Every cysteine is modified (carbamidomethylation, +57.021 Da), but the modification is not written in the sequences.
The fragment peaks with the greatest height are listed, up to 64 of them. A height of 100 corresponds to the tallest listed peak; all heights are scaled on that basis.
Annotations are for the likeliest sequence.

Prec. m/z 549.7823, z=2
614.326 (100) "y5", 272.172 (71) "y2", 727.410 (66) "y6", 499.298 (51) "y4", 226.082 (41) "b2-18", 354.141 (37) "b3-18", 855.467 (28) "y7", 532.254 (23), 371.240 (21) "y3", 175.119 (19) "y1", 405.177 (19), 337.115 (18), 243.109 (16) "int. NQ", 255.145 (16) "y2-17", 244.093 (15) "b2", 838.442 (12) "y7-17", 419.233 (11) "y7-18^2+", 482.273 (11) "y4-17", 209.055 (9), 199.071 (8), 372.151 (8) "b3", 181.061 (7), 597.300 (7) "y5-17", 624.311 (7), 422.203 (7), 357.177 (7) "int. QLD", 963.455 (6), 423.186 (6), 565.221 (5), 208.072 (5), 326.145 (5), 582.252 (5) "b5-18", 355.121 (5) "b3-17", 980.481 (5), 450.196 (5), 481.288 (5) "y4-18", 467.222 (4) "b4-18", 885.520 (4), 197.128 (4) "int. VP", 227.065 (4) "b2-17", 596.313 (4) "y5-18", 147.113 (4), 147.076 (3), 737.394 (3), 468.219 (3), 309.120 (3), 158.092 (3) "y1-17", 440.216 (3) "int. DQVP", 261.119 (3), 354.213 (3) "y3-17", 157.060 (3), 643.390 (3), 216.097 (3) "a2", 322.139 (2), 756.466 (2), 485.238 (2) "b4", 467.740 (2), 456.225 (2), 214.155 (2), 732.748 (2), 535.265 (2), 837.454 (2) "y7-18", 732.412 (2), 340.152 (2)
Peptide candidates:
  ENQLDQVPR [99%]
Elemental formula: C45H75N15O17; Theoretical neutral mass: 1097.5465 Da; Mass error: +3.2 ppm; Explained intensity: 76%; Bond coverage: 7 of 8; Precursor neutral mass: 1097.550 Da

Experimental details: Taxonomy: Arabidopsis thaliana. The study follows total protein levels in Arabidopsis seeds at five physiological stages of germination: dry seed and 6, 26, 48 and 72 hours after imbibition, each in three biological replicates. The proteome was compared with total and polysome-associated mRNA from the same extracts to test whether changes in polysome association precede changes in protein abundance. Sample details: strain: Columbia-0; material: germinating seeds; genotype: wild type; extract: total protein, chloroform/methanol precipitation, tryptic digest. The protein sample was treated with trypsin for digestion. MS/MS on Q Exactive HF, fragmentation by HCD.